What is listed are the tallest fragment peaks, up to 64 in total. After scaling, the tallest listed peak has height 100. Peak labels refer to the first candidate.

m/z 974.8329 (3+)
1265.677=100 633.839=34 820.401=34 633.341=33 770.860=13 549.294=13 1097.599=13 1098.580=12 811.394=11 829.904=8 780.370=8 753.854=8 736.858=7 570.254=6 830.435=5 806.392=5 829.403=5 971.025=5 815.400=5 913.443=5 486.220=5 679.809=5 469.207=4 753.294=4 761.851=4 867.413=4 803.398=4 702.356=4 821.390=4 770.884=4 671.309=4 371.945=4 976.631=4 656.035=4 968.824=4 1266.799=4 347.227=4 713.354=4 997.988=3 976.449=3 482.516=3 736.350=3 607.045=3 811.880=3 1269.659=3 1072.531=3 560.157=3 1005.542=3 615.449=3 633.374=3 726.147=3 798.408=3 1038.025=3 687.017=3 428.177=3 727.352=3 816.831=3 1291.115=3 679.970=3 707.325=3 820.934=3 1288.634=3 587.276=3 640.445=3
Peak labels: 347.227 [y3], 469.207 [b4-NH3], 549.294 [y10 2+], 570.254 [b5-NH3], 587.276 [b5], 633.341 [y12 2+], 633.839 [y12 2+ 13C], 671.309 [b14-NH3 2+], 679.809 [b14 2+], 702.356 [y6], 727.352 [b15-H2O 2+], 736.350 [b15 2+], 770.860 [b16-H2O 2+], 820.401 [b17-H2O 2+], 829.403 [b17 2+], 829.904 [b17 2+ 13C], 830.435 [y7], 913.443 [b9], 968.824 [p-H2O 3+], 1005.542 [y20 2+], 1038.025 [b22-H2O 2+], 1097.599 [y10], 1265.677 [y12], 1288.634 [b26 2+]
Assignment: [Carbamidomethyl]-QKGDTPASATAGDTLSVPAPAVQPEESLK
Match probability: 35%

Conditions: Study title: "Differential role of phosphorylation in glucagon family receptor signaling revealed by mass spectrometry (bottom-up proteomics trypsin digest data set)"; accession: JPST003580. The sample under study is from Homo sapiens. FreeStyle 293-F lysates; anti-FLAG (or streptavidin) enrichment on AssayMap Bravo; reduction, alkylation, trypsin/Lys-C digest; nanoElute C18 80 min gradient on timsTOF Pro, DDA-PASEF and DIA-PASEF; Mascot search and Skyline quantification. Sample conditions: strain: FreeStyle 293-F; material: cells; treatment: biotinylated GCGR agonist; dose: 1 µM; time: 10 min. Protease for the digest: trypsin.